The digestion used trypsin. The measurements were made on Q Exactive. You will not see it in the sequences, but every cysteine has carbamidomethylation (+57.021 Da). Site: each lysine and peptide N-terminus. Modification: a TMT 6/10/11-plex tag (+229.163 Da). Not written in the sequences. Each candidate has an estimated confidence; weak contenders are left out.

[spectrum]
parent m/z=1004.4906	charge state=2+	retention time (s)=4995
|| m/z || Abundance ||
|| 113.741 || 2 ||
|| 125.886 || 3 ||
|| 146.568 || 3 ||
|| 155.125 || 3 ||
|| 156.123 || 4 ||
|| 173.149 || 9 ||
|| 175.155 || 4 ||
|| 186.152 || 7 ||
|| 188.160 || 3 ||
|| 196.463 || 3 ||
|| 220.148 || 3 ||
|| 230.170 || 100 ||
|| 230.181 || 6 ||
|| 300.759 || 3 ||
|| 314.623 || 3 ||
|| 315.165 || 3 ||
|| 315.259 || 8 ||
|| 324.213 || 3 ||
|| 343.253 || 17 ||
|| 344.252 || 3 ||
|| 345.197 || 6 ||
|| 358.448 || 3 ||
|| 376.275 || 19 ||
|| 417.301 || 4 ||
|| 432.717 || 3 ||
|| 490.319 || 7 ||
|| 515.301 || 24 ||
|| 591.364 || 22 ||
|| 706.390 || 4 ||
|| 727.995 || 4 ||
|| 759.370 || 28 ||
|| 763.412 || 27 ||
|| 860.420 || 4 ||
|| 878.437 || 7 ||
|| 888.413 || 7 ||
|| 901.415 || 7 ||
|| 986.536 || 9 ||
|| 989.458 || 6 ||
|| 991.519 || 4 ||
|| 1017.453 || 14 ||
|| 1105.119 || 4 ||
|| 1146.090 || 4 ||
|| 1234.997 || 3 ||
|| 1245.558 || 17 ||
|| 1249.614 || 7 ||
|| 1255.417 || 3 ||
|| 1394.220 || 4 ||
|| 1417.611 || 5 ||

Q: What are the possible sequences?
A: LGDEDEEIDGDTNK, probability 99%

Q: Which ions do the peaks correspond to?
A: 230.170 = whole tag, 315.259 = a1+, 343.253 = b1+, 376.275 = y1+, 490.319 = y2+, 515.301 = b3+, 591.364 = y3+, 706.390 = y4+, 759.370 = b5+, 763.412 = y5+, 860.420 = y6-H2O+, 878.437 = y6+, 888.413 = b6+, 989.458 = a7+, 991.519 = y7+, 1017.453 = b7+, 1245.558 = b9+, 1249.614 = y9+, 1417.611 = b11+

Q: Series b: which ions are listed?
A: b1, b3, b5, b6, b7, b9 and b11.

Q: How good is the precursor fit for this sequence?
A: Error in ppm: -1.0 (calculated m/z 1004.4916).

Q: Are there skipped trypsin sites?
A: Zero.

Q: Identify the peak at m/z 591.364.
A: You are looking at y3+ at m/z 591.364, which corresponds to the last 3 residues (TNK), charge 1+.